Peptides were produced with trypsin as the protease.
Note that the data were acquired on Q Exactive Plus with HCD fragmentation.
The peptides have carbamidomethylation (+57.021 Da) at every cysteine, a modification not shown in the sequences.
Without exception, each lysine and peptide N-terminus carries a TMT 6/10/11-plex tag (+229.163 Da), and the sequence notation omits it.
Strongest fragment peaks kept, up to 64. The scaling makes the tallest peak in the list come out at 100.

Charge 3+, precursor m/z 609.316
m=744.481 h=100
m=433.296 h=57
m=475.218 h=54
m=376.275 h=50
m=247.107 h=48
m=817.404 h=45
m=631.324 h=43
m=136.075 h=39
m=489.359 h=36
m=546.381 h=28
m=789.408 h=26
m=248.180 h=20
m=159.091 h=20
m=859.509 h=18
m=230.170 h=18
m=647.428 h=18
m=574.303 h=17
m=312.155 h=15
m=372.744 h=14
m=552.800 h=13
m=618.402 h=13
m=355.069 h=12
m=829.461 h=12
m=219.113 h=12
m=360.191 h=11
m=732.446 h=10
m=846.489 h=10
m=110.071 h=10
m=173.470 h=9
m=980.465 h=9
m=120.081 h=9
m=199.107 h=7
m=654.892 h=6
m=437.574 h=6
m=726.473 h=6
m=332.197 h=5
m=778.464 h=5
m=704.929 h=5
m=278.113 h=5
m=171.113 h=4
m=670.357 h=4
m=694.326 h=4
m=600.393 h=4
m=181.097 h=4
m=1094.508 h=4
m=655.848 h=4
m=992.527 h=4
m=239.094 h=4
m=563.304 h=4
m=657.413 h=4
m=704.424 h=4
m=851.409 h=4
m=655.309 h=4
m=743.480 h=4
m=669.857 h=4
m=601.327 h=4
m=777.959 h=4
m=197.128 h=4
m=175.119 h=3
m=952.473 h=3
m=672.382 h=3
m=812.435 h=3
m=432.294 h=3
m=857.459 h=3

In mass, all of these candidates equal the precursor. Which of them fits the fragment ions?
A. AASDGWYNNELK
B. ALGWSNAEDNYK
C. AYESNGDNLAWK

AASDGWYNNELK, option A. Matched b and y ions by option: 10 for A, 1 for B and 2 for C.

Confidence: 0.90
Labelled peaks: 376.275 = y1 +K; 489.359 = y2 +L; 618.402 = y3 +E; 732.446 = y4 +N; 846.489 = y5 +N; 574.303 = b4; 631.324 = b5 +G; 817.404 = b6 +W; 980.465 = b7 +Y; 1094.508 = b8 +N; 600.393 = y3-H2O; 829.461 = y5-NH3; 992.527 = y6-NH3; 789.408 = a6; 952.473 = a7; 136.075 = Y immonium; 159.091 = W immonium; 230.170 = whole tag